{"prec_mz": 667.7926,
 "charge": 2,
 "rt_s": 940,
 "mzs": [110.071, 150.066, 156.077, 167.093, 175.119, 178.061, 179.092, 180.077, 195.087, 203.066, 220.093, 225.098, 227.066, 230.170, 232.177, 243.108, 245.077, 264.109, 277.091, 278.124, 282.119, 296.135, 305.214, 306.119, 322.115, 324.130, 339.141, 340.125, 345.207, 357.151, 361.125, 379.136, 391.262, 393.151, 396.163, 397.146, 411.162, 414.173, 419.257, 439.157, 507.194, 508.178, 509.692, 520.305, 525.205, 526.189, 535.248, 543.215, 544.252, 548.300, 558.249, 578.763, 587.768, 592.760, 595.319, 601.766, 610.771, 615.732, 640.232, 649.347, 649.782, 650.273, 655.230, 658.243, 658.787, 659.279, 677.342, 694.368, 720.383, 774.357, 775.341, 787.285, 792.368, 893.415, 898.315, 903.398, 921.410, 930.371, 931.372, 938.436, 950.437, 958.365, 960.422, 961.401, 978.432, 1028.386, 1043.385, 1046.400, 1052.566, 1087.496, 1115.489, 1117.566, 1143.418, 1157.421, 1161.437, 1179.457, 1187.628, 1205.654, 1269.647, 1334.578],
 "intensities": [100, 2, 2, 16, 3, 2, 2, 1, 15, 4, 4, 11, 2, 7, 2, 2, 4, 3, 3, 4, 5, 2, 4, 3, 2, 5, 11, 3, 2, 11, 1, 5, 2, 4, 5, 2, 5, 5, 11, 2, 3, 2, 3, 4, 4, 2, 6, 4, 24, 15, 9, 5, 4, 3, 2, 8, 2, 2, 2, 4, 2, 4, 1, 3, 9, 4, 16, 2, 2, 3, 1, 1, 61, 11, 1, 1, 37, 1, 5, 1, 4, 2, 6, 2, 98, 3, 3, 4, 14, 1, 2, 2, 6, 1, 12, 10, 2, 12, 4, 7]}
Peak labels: 110.071 = immonium H | 167.093 = int GH-CO | 195.087 = int GH | 203.066 = y2-NH3 | 220.093 = y2 | 225.098 = int HS | 227.066 = int ED-H2O | 245.077 = int ED | 264.109 = int GHS-H2O | 282.119 = int GHS | 305.214 = intact tag | 306.119 = int EGH-H2O | 324.130 = int EGH | 339.141 = y3-H2O | 340.125 = y3-NH3 | 357.151 = y3 | 391.262 = a1 | 396.163 = y4-H2O | 397.146 = y4-NH3 | 411.162 = int EGHS | 414.173 = y4 | 419.257 = b1 | 439.157 = int DEGH | 520.305 = a2 | 525.205 = y5-H2O | 526.189 = y5-NH3 | 543.215 = y5 | 548.300 = b2 | 558.249 = b7^2 | 592.760 = b8-H2O^2 | 601.766 = b8^2 | 640.232 = y6-H2O | 649.347 = a3 | 658.243 = y6 | 658.787 = prec-H2O^2 | 659.279 = prec-NH3^2 | 677.342 = b3 | 774.357 = b4-H2O | 775.341 = b4-NH3 | 787.285 = y7 | 792.368 = b4 | 893.415 = a5 | 898.315 = y8-H2O | 903.398 = b5-H2O | 921.410 = b5 | 950.437 = a6 | 960.422 = b6-H2O | 961.401 = b6-NH3 | 978.432 = b6 | 1087.496 = a7 | 1115.489 = b7 | 1334.578 = prec
Proposed sequence: [TMTpro]-NEEDEGHSN
Certainty: 99%
Mods: a TMTpro tag on the N-terminus
Calculated monoisotopic mass: 1333.5707 Da
Precursor error: -0.0 ppm
Share of listed intensity explained: 74%
Cleavages seen: 8 of 8
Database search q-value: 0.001
Protein: Heterogeneous nuclear ribonucleoprotein D0 (Hnrnpd, Q60668)
Location: 73-81
Species: Mus musculus
Observed mass: 1333.571 Da

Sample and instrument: The sample derives from Mus musculus. Recorded for this sample: material: chondrocytes; extract: total protein (unenriched); fraction: 07. The proteins were cleaved with trypsin. What were the spectra measured on? Orbitrap Fusion Lumos.